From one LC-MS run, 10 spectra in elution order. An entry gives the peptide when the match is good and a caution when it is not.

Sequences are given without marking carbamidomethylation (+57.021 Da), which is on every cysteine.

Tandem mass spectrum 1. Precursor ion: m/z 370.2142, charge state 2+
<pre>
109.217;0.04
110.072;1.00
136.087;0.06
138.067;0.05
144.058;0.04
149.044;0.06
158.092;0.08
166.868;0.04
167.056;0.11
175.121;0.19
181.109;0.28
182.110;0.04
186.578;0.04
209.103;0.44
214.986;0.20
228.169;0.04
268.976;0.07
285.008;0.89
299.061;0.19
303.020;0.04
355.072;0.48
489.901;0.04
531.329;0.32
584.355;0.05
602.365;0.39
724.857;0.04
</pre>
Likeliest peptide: HATAALR (confidence 0.98)
Molecular formula: C31H54N12O9 | Bonds covered: 3 of 6 | Order not fixed by the main ion series: T3-L6
Assigned peaks: 110.072 [imm. H], 158.092 [y1-17], 175.121 [y1], 181.109 [a2], 182.110 [a2 M+1], 209.103 [b2], 531.329 [y5], 584.355 [y6-18], 602.365 [y6]

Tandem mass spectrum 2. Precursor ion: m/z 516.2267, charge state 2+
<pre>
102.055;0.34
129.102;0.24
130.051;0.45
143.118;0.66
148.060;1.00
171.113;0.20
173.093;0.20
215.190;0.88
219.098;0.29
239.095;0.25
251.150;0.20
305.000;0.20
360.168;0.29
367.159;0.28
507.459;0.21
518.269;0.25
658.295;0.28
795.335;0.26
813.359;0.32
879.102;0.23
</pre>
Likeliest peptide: KACPGPDSAE (confidence 0.90)
Molecular formula: C41H66N12O17S | Bonds covered: 3 of 9 | Order not fixed by the main ion series: K1-C3, P4-S8
Assigned peaks: 102.055 [imm. E], 130.051 [y1-18], 148.060 [y1], 219.098 [y2], 360.168 [b3], 367.159 [internal PGPD], 795.335 [b8-18], 813.359 [b8]

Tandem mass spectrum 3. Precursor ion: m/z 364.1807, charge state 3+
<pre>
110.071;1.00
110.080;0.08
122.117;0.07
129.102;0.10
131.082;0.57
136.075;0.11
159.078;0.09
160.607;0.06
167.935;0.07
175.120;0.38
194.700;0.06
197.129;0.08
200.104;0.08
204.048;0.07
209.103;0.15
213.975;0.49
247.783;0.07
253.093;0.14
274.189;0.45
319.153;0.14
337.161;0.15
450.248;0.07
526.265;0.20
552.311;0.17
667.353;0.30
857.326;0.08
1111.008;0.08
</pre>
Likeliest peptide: SAGAHDTYLR (confidence 0.90)
Molecular formula: C46H71N15O16 | Bonds covered: 4 of 9 | Order not fixed by the main ion series: S1-A2, G3-H5, T7-L9
Assigned peaks: 110.071 [imm. H], 131.082 [a2], 136.075 [imm. Y], 159.078 [b2], 175.120 [y1], 200.104 [internal AGA], 209.103 [internal AH], 253.093 [internal HD], 337.161 [internal AGAH], 552.311 [y4], 667.353 [y5]

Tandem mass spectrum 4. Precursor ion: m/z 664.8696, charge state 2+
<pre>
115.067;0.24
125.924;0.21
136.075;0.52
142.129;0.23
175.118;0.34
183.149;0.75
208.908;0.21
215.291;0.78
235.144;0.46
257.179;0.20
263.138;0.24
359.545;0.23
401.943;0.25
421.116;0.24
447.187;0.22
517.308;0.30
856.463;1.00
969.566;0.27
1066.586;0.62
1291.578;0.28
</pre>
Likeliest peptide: VYPITTHTGIAR (confidence 0.90)
Molecular formula: C60H97N17O17 | Bonds covered: 4 of 11 | Order not fixed by the main ion series: V1-Y2, P3-I4, T5-H7, T8-A11
Assigned peaks: 136.075 [imm. Y], 175.118 [y1], 235.144 [a2], 263.138 [b2], 517.308 [y5], 856.463 [y8], 1066.586 [y10]

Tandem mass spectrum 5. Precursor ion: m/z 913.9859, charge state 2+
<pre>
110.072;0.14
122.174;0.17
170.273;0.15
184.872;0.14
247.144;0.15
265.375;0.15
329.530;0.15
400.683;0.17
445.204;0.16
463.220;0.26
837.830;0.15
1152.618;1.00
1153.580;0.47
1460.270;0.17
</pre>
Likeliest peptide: VFSEVIPHTASIEEIR (confidence 0.60); else anything else (confidence 0.40)
Assigned peaks: 110.072 [imm. H], 247.144 [b2], 445.204 [b4-18], 463.220 [b4], 1152.618 [y10]

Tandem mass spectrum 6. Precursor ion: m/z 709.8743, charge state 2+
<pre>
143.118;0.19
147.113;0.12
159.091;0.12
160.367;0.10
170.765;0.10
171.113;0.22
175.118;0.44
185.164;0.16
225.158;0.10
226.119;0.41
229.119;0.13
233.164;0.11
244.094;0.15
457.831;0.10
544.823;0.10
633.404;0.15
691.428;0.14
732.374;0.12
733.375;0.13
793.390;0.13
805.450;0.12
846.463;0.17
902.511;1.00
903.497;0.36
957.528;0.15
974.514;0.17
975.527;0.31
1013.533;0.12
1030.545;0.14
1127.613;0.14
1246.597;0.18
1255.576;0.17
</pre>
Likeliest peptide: FGSPQPGDVIVFR (confidence 0.90)
Molecular formula: C66H99N17O18 | Bonds covered: 5 of 12 | Order not fixed by the main ion series: F1-S3, P4-Q5, G7-D8, V9-F12
Assigned peaks: 175.118 [y1], 633.404 [y5], 805.450 [y7], 902.511 [y8], 1013.533 [y9-17], 1127.613 [y10]

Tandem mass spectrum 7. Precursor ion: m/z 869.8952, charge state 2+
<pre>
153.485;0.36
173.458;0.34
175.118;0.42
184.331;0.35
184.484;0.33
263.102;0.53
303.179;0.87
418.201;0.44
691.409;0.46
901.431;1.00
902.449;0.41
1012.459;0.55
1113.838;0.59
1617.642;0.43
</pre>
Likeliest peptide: FDFNWQGPLTDDQR (confidence 0.90)
Molecular formula: C78H107N21O25 | Bonds covered: 5 of 13 | Order not fixed by the main ion series: F1-D2, F3-Q6, G7-D11
Assigned peaks: 175.118 [y1], 263.102 [b2], 303.179 [y2], 418.201 [y3], 901.431 [y8], 1012.459 [y9-17]

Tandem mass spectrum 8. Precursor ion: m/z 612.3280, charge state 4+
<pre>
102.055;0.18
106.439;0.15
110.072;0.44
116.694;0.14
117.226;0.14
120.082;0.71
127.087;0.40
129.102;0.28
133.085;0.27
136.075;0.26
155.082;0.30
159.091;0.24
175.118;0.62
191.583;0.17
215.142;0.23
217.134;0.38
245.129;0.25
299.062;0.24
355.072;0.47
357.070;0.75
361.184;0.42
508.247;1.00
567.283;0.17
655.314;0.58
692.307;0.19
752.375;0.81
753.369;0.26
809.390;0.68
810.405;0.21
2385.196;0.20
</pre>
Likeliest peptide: LRDKDVVHTLFAEIGPFFADR (confidence 0.90)
Molecular formula: C113H172N30O31 | Bonds covered: 6 of 20 | Order not fixed by the main ion series: L1-I14, A19-D20
Assigned peaks: 102.055 [imm. E], 110.072 [imm. H], 120.082 [imm. F], 127.087 [b2-17(2+)], 155.082 [internal GP], 175.118 [y1], 217.134 [internal PF-28], 245.129 [internal PF], 361.184 [y3], 508.247 [y4], 655.314 [y5], 752.375 [y6], 809.390 [y7]

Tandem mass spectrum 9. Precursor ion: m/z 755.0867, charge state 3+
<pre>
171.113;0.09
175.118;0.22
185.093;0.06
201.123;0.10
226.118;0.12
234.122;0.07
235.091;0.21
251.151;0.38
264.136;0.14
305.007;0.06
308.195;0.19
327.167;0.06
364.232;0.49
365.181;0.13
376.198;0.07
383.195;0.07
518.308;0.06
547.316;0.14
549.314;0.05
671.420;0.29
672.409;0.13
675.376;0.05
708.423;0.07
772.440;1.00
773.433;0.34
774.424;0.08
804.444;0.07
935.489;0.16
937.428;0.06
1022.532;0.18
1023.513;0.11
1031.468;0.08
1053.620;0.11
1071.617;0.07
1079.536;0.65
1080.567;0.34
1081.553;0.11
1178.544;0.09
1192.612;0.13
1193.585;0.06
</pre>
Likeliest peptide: LHLPPLPTTTIGSYPQTSAIR (confidence 0.99)
Molecular formula: C103H167N27O30 | Bonds covered: 11 of 20 | Order not fixed by the main ion series: L1-H2, P4-L6, P7-T10, T17-I20
Assigned peaks: 171.113 [internal IG], 175.118 [y1], 226.118 [internal PQ], 251.151 [b2], 308.195 [internal LPP], 327.167 [internal PQT], 364.232 [b3], 547.316 [y5], 671.420 [b6], 675.376 [y6], 772.440 [y7], 935.489 [y8], 1022.532 [y9], 1053.620 [b10-18], 1071.617 [b10], 1079.536 [y10], 1192.612 [y11]

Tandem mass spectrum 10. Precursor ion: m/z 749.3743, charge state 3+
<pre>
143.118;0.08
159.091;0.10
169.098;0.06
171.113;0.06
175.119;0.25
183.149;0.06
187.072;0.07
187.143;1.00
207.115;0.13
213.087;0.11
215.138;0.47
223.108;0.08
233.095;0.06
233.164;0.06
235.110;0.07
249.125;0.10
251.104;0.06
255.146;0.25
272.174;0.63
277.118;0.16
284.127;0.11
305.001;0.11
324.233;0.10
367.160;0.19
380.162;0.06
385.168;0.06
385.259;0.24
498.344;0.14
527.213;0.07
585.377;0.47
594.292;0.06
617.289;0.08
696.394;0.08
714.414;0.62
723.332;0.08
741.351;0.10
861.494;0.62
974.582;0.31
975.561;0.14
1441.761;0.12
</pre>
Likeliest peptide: TLYSFEPDATM(ox)LFESLLPR (confidence 0.99)
Molecular formula: C103H156N22O32S | Bonds covered: 10 of 18 | Order not fixed by the main ion series: T1-L2, Y3-E6, P7-M11
Assigned peaks: 175.119 [y1], 187.072 [internal DA], 187.143 [a2], 207.115 [internal SF-28], 213.087 [internal PD], 215.138 [b2], 223.108 [internal YS-28], 233.095 [internal YS-18], 235.110 [internal SF], 249.125 [internal FE-28], 251.104 [internal YS], 255.146 [y2-17], 272.174 [y2], 277.118 [internal FE], 284.127 [internal PDA], 324.233 [internal LLP], 385.259 [y3], 498.344 [y4], 585.377 [y5], 594.292 [b5-18], 696.394 [y6-18], 714.414 [y6], 723.332 [b6-18], 741.351 [b6], 861.494 [y7], 974.582 [y8]

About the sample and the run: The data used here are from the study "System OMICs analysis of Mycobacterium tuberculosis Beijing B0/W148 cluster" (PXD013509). Source species: Mycobacterium tuberculosis. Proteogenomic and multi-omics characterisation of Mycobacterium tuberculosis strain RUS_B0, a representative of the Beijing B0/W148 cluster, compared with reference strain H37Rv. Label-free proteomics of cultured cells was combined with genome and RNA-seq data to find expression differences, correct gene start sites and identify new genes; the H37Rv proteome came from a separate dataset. The sample: material: cells; medium: Middlebrook 7H9 with OADC; extract: whole-cell lysate, in-gel trypsin digest. Digested with trypsin. Data acquired on Q Exactive.